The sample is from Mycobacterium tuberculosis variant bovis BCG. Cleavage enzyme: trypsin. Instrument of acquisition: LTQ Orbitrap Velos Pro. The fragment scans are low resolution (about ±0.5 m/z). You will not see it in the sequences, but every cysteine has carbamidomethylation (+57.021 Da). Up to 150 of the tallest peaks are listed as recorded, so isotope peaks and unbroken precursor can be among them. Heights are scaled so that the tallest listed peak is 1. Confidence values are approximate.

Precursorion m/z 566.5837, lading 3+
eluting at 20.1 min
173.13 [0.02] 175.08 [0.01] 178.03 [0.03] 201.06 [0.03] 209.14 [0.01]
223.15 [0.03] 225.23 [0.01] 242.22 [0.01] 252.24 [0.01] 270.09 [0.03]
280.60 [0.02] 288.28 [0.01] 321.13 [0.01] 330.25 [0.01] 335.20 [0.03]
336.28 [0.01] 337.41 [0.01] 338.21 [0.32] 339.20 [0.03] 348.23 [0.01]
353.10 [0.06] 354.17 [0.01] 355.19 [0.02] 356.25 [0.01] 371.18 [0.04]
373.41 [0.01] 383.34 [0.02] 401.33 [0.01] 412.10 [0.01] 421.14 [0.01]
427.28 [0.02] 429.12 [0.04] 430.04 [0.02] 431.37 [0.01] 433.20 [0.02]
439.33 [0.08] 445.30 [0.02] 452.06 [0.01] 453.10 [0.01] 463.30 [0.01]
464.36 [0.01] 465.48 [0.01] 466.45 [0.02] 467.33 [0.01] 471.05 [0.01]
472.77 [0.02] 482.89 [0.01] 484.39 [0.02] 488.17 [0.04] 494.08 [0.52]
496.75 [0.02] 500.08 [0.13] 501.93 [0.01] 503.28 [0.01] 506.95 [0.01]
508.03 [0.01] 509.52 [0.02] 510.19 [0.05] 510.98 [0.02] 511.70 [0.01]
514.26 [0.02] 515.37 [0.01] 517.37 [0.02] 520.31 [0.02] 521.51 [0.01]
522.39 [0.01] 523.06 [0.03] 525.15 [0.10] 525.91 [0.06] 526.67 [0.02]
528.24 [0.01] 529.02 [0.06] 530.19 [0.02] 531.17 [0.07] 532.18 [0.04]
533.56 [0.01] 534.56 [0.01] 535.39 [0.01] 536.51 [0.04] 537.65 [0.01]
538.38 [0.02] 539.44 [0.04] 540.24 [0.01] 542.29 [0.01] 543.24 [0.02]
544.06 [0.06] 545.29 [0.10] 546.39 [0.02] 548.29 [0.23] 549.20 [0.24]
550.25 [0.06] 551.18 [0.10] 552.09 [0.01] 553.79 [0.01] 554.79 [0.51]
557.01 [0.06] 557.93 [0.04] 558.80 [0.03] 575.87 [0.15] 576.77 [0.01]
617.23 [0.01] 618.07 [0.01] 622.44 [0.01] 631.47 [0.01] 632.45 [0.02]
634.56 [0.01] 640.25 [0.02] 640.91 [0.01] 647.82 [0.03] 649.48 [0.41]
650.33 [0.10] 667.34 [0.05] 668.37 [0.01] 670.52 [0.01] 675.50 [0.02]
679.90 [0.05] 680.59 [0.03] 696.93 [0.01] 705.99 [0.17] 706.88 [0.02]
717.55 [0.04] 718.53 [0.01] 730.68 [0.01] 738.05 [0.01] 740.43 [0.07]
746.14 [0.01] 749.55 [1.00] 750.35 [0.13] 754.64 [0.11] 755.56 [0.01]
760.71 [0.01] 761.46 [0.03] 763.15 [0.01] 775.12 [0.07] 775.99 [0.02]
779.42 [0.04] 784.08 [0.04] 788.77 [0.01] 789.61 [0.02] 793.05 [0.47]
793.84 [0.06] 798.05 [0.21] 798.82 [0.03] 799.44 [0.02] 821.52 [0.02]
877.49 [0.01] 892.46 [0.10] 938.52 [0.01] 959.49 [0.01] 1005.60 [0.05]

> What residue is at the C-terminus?
R (arginine).

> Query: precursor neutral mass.
Multiplying (m/z − 1.00728) by 3 gives a neutral mass of 1696.729 Da.

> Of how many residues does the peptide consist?
16 residues long.

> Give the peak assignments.
445.30,y4
338.21,y6 2+ +DD
439.33,y8 2+ +SD
525.15,y10 2+ +GD
575.87,y11 2+ +T
705.99,y13 2+ +LM[Oxidation]
749.55,y14 2+ +S
500.08,y14 3+
793.05,y15 2+ +S
201.06,b2 +LS
548.29,b5 +SLM[Oxidation]
649.48,y12 2+ or b6

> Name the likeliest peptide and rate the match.
LSSLM[Oxidation]TGDSDDDGGRR
Match confidence: very high

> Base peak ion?
m/z 749.55 represents y14 2+, namely the last 14 residues (SLMTGDSDDDGGRR), charge 2+.

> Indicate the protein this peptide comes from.
DUF6542 domain-containing protein (DSJ38_15360, A0AB73YGP5), residues 153 to 168 (other genes whose proteins hold it: 5).